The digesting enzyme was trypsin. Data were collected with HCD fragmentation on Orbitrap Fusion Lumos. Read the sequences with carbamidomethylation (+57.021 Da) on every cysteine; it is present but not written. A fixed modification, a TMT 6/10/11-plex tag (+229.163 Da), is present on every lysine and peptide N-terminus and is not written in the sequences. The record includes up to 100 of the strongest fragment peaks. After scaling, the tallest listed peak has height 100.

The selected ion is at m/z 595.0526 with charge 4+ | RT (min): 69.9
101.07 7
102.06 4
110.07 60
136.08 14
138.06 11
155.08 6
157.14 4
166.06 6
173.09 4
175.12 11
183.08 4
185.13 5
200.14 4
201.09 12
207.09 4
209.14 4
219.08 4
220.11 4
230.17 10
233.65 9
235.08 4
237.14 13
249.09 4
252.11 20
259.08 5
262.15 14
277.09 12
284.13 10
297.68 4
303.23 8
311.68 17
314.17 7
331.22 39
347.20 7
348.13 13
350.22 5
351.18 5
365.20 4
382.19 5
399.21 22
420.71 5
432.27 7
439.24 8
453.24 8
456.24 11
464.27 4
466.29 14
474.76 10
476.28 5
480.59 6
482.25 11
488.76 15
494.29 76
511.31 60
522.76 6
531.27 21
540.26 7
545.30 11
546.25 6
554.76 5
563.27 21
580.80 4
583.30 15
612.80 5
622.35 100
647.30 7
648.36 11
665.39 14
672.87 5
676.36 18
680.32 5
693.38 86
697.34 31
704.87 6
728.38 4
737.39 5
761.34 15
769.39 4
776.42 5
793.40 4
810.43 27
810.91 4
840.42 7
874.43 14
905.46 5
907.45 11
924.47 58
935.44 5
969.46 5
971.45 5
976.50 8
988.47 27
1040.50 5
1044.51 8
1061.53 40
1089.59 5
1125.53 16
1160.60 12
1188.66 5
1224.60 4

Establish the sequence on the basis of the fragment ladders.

From precursor m/z 595.0526 and charge 4+, the neutral mass comes to 2376.181 Da.

In the y series, reading runs from the C-terminus and begins at water plus a proton (19.018):
y1 175.12: +156.10 = R
y2 262.15: +87.03 = S
y3 399.21: +137.06 = H
y4 546.25: +147.04 = M(+15.99)
y5 647.30: +101.05 = T
y6 761.34: +114.04 = N
y7 874.43: +113.09 = L/I
y8 988.47: +114.04 = N
y9 1125.53: +137.06 = H
y10 1224.60: +99.07 = V
Subtract the last y ion from the whole peptide (MH+): 1152.59 = an unread stretch

b series | from N-terminus | start H+ (1.007):
b1 331.22: +330.21 = T with the terminal +229.16
b2 494.29: +163.07 = Y
b3 622.35: +128.06 = Q
b4 693.38: +71.03 = A
b5 840.42: +147.04 = M(+15.99)
b6 969.46: +129.04 = E
b7 1040.50: +71.04 = A

Between the cleavages of b 1040.50 and y 1224.60, by the precursor mass: 113.10 = L/I

Assigned peptide TYQAM(ox)EALVHNLNTM(ox)HSR, theoretical mass 2376.152 Da. Telling L from I takes more than these masses.

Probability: 99%
Peak assignments:
622.35  b3
693.38  b4
494.29  b2
110.07  Imm-H
924.47  y8-CH4SO
1061.53  y9-CH4SO
331.22  b1
697.34  y6-CH4SO
810.43  y7-CH4SO
988.47  y8
399.21  y3
563.27  y9(2+)
531.27  y9-CH4SO(2+)
252.11  internal HN
676.36  b4-NH3
1125.53  y9
583.30  y5-CH4SO
761.34  y6
665.39  a4
136.08  Imm-Y
262.15  y2
466.29  a2
874.43  y7
237.14  internal VH
348.13  internal AM(ox)E
277.09  internal M(ox)E
1160.60  y10-CH4SO
201.09  internal EA
482.25  y4-CH4SO
175.12  y1
230.17  tag ion
303.23  a1
976.50  b7-CH4SO
314.17  internal EAL
840.42  b5
101.07  Imm-Q
647.30  y5
704.87  y12(2+)
546.25  y4
382.19  y3-NH3
476.28  b2-H2O
259.08  internal M(ox)E-H2O
905.46  b6-CH4SO
1188.66  b9-CH4SO
612.80  y10(2+)
1040.50  b7
351.18  internal VHN
185.13  internal AL
350.22  internal LVH
1089.59  b8-CH4SO
672.87  y12-CH4SO(2+)
969.46  b6
971.45  y8-NH3
776.42  b5-CH4SO
737.39  y13-CH4SO(2+)
554.76  y9-NH3(2+)
157.14  internal AL-CO
769.39  y13(2+)
580.80  y10-CH4SO(2+)
209.14  internal VH-CO
102.06  Imm-E
1224.60  y10
183.08  internal EA-H2O
173.09  internal EA-CO
464.27  internal LVHN
365.20  internal HNL
219.08  internal AM(ox)
249.09  internal TM(ox)